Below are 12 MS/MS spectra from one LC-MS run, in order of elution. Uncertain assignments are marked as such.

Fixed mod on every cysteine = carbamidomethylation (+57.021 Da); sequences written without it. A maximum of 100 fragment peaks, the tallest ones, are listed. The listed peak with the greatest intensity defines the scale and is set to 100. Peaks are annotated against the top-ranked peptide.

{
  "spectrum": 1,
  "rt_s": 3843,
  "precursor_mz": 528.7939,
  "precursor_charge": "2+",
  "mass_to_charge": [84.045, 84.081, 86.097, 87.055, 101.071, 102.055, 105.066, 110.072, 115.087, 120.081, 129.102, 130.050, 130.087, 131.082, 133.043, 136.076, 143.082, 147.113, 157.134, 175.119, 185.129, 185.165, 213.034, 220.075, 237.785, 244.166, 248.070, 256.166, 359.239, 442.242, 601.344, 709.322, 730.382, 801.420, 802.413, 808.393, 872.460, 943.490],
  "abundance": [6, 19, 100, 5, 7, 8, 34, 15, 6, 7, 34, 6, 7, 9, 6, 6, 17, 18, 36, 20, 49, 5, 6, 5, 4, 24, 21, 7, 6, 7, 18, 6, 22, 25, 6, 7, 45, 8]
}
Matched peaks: imm E-H2O at 84.045 | imm L/I at 86.097 | imm N at 87.055 | imm Q at 101.071 | imm E at 102.055 | int(AA-CO) at 115.087 | int(AA) at 143.082 | a2 at 157.134 | y1 at 175.119 | b2 at 185.129 | b3 at 256.166 | y3 at 359.239 | y5 at 601.344 | y6 at 730.382 | y7 at 801.420 | y8 at 872.460 | y9 at 943.490
ID: LAAAENQALR, 0.99

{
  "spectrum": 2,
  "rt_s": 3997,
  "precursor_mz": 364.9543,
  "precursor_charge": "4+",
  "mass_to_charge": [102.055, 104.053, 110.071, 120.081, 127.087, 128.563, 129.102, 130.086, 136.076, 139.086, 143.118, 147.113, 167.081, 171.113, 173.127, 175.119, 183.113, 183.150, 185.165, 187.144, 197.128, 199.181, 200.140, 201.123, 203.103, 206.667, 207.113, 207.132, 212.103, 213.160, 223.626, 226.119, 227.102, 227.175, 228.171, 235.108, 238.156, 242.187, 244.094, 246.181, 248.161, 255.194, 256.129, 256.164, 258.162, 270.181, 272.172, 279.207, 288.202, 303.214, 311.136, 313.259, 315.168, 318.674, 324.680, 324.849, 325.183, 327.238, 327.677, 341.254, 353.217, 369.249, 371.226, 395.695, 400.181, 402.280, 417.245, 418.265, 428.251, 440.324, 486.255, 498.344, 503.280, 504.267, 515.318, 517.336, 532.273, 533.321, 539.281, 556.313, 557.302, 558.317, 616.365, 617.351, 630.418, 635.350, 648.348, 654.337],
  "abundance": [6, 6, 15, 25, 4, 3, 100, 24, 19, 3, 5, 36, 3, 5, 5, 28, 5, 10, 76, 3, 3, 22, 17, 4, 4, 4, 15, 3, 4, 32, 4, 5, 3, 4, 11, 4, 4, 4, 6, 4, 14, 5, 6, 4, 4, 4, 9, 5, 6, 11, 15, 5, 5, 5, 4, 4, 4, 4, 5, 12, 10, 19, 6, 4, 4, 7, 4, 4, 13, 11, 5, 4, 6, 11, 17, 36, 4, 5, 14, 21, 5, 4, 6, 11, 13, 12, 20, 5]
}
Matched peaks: imm E at 102.055 | imm M at 104.053 | y1 at 175.119 | b2 at 242.187 | y2 at 303.214 | y5(2+) at 324.680 | y8(3+) at 324.849 | y8(3+)+i at 325.183 | b3-H2O at 353.217 | b3 at 371.226 | y3 at 402.280 | y4 at 533.321 | y5 at 648.348
ID: IKENPNIDMVKR, 0.90

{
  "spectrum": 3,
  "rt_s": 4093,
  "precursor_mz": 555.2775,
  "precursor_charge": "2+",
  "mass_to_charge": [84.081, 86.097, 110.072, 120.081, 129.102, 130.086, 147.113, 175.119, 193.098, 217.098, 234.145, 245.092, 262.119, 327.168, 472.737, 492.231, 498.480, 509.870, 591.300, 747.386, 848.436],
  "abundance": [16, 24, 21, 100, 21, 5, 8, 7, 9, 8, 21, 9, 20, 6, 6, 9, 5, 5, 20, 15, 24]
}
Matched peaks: imm K-NH3 at 84.081 | imm F at 120.081 | y1-H2O at 129.102 | y1-NH3 at 130.086 | y1 at 147.113 | y2 at 234.145 | b2-NH3 at 245.092 | b2 at 262.119 | y9-H2O(2+) at 472.737 | y4 at 492.231 | y5 at 591.300 | y7 at 747.386 | y8 at 848.436
ID: FNTGVVEESK, 0.99

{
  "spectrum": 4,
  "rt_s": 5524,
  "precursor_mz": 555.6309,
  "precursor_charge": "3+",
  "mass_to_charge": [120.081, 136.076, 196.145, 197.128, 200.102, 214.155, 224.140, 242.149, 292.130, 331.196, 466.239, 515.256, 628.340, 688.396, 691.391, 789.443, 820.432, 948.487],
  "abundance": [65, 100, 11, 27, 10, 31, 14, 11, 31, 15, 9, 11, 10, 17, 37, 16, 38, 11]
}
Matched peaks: imm F at 120.081 | imm Y at 136.076 | int(AQ) at 200.102 | a2 at 214.155 | b2-H2O at 224.140 | b2 at 242.149 | int(YQ) at 292.130 | y3 at 331.196 | y8-NH3(2+) at 466.239 | b4-H2O at 515.256 | b5-H2O at 628.340 | y6 at 691.391 | y7 at 820.432 | y8 at 948.487
ID: QLYQLAQEGFRPSK, 0.90

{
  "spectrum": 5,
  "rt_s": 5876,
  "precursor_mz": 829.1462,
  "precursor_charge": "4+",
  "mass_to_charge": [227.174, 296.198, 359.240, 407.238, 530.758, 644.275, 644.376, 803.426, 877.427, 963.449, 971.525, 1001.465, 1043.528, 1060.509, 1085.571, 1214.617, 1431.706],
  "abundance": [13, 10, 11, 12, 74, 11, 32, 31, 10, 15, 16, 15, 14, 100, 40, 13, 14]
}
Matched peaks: b4 at 407.238 | y10(2+) at 530.758 | y8 at 803.426 | y9 at 963.449 | b10 at 1001.465 | y10 at 1060.509
ID: HGLVTGGSYETQFGCKPYSIAPCGETVNGVK, 0.60

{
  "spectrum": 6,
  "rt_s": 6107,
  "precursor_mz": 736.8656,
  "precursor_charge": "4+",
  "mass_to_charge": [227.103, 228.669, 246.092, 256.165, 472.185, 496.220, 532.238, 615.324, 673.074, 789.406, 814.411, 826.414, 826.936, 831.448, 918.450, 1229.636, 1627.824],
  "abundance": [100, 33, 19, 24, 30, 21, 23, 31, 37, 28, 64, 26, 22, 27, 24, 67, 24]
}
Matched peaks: int(PE) at 227.103 | int(MN) at 246.092 | b3 at 256.165 | int(PEMN) at 472.185 | y10(2+) at 615.324 | y24(4+) at 673.074 | y6 at 789.406 | y14(2+) at 814.411 | y7 at 918.450 | y10 at 1229.636 | y14 at 1627.824
ID: ALAPEMNPVDAHAPTEAPTLEDEIKER, 0.60

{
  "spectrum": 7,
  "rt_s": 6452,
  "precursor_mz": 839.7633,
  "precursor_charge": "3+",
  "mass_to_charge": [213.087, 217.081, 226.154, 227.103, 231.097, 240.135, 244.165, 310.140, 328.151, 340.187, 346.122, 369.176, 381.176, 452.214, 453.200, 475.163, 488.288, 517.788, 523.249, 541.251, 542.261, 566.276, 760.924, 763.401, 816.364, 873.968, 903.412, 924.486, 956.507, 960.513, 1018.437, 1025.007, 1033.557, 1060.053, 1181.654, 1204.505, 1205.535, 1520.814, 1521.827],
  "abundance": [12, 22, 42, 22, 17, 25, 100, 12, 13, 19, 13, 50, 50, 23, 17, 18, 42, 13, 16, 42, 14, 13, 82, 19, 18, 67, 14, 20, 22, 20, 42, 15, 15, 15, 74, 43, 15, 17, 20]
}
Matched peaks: b2-H2O at 213.087 | y2-H2O at 226.154 | int(PE) at 227.103 | b2 at 231.097 | int(PAA) at 240.135 | y2 at 244.165 | b3-H2O at 310.140 | b3 at 328.151 | int(PEI) at 340.187 | int(PAAE) at 369.176 | b4-H2O at 381.176 | b5-H2O at 452.214 | int(PEPE) at 453.200 | y4 at 488.288 | y13(2+) at 760.924 | y15(2+) at 873.968 | y16(2+) at 924.486 | y8 at 956.507 | y19(2+) at 1060.053 | y10 at 1181.654 | b12-H2O at 1205.535 | y13 at 1520.814 | y13+i at 1521.827
ID: ETPAAEATPEPEIPKPEEIPFPK, 0.90
Further peaks fit a co-eluting peptide: TDEEWDSFQFCSK (2+), giving b2 at 217.081 | b3 at 346.122 | b4 at 475.163 | y6 at 816.364 | y9 at 1204.505

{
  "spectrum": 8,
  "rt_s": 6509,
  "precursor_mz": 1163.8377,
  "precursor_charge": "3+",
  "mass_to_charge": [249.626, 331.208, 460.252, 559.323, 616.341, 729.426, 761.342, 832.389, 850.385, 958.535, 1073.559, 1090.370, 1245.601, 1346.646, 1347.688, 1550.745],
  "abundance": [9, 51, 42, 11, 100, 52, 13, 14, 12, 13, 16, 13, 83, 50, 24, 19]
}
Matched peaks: y3 at 331.208 | y4 at 460.252 | y5 at 559.323 | y6 at 616.341 | y7 at 729.426 | b8-H2O at 761.342 | b9-H2O at 832.389 | b9 at 850.385 | y9 at 958.535 | y10 at 1073.559 | y12 at 1245.601 | y13 at 1346.646 | y15 at 1550.745
ID: FGSSDATLAGGVDECDNNEGFTGDDTQLGVEGVR, 0.90

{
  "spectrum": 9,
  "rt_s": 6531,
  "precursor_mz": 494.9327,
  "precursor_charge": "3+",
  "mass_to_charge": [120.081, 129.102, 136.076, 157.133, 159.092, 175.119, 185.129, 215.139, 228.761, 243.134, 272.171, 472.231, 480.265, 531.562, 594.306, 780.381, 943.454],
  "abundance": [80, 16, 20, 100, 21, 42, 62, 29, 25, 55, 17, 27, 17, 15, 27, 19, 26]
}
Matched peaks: imm Y at 136.076 | a2 at 157.133 | imm W at 159.092 | y1 at 175.119 | b2 at 185.129 | int(LE-CO) at 215.139 | int(LE) at 243.134 | y2 at 272.171 | y7(2+) at 472.231 | y4 at 480.265 | y5 at 594.306 | y6 at 780.381 | y7 at 943.454
ID: IALELYWNHAPR, 0.99

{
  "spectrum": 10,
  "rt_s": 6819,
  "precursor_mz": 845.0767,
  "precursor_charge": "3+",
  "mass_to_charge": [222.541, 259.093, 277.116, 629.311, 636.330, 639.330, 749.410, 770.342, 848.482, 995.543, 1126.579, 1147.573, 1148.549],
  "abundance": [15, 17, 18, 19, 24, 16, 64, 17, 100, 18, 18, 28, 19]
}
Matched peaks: int(EE) at 259.093 | int(FE) at 277.116 | b5 at 636.330 | b6 at 749.410 | b7 at 848.482 | b8 at 995.543
ID: RNFAFIVFEEEESADKASSQTK, 0.60

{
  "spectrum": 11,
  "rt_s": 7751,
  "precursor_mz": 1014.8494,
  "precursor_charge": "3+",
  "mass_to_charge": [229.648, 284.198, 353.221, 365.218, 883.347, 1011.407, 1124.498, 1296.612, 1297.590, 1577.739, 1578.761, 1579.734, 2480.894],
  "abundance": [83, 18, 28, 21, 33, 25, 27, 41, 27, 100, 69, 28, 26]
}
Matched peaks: b3 at 284.198 | b4-H2O at 353.221 | y7 at 883.347 | y8 at 1011.407 | y9 at 1124.498 | y14 at 1577.739
ID: AIVSLPQTTPSEIQPAITALQMCCTSPK, 0.60

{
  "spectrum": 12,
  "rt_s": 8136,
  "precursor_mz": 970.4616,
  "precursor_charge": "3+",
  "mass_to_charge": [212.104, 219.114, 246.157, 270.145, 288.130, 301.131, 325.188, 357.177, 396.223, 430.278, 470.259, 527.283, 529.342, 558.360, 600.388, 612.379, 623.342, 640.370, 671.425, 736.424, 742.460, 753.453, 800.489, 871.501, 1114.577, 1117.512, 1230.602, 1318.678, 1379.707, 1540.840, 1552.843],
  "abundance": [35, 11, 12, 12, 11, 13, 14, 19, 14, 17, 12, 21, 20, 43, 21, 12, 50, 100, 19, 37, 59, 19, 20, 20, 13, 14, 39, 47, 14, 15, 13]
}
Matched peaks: y2 at 246.157 | b2 at 288.130 | int(PNI) at 325.188 | int(PNIA) at 396.223 | y4 at 430.278 | y5 at 529.342 | y6 at 600.388 | y7 at 671.425 | y8 at 742.460 | y9 at 871.501 | y11 at 1114.577 | y13 at 1318.678
ID: TWADMATQQPNIAYGFDQEAAAVAIAR, 0.90

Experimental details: Sample species: Caenorhabditis elegans. Conditions of this sample: material: whole animals, neuronal proteins labelled by TurboID; genotype: pan-neuronal pkc-1(A160E) gain of function; pan-neuronal TurboID; time: young adult; extract: streptavidin-enriched proteins, total peptides. The protease here was trypsin. The fragmentation method was HCD, and the measurements were made on Q Exactive HF.